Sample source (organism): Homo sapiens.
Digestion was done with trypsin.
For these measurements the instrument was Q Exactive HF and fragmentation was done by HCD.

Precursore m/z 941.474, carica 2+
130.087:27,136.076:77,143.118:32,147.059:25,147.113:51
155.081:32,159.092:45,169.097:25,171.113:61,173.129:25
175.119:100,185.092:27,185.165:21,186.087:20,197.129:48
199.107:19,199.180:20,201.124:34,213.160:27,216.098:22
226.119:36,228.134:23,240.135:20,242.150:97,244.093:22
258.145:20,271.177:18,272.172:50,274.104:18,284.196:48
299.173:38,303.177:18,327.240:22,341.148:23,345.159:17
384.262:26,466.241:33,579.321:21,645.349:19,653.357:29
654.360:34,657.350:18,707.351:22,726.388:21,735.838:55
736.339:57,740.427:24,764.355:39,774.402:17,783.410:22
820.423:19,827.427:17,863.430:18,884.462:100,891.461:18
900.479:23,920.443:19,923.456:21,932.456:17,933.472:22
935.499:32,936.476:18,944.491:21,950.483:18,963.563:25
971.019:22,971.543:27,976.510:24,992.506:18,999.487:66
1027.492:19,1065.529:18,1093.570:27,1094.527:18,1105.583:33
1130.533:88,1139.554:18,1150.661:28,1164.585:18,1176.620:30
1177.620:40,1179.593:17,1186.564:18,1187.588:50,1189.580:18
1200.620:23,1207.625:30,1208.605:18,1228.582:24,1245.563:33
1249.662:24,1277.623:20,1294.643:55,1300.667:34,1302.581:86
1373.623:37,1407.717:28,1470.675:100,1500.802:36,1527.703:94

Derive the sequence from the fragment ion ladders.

At charge 2+, a precursor m/z of 941.474 gives a neutral mass of 1880.933 Da.

y series, C-terminal residue first, counted from water plus a proton (19.018):
y1 175.119: +156.101 = R
y2 303.177: +128.058 = Q
y3 466.241: +163.064 = Y
y4 579.321: +113.080 = L/I
y5 726.388: +147.067 = F
y6 827.427: +101.039 = T
y7 884.462: +57.035 = G
y8 999.487: +115.025 = a mass that would fit D
y9 1130.533: +131.046 = M
y10 1245.563: +115.030 = D
y11 1302.581: +57.018 = G
y12 1373.623: +71.042 = A
y13 1470.675: +97.052 = P
y14 1527.703: +57.028 = G
The last y ion falls 354.24 short of MH+, which corresponds to a gap of unknown composition

b ladder, read from the N-terminal end, beginning with a proton (1.007):
b2 171.113: +170.106 = a gap consistent with A + V, or G + L/I
b3 242.150: +71.037 = A

The complement of y 1527.703 lies 113.10 from b 242.150: L/I

So far the sequence reads <170.106>ALGPAGDM<115.025>GTFLYQR, with masses in place of the unread parts. Mass does not tell L from I, so L stands for either.

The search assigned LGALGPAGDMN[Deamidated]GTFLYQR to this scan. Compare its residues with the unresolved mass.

170.106: LG, 170.106 by calculation
115.025: N[Deamidated], 115.027 by calculation
Total: 1880.909 Da calculated, 1880.933 Da from the precursor.

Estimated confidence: 90%
Ions assigned: 175.119 y1 | 303.177 y2 | 466.241 y3 | 579.321 y4 | 726.388 y5 | 827.427 y6 | 884.462 y7 | 999.487 y8 | 1130.533 y9 | 1245.563 y10 | 1302.581 y11 | 1373.623 y12 | 1470.675 y13 | 735.838 y13^2 | 1527.703 y14 | 764.355 y14^2 | 171.113 b2 | 242.150 b3 | 143.118 a2 | 932.456 precursor-H2O^2 | 226.119 int GPA | 244.093 int AGD | 274.104 int N[Deamidated]GT | 299.173 int GALG | 341.148 int PAGD | 136.076 immonium Y | 736.339 y13^2 13C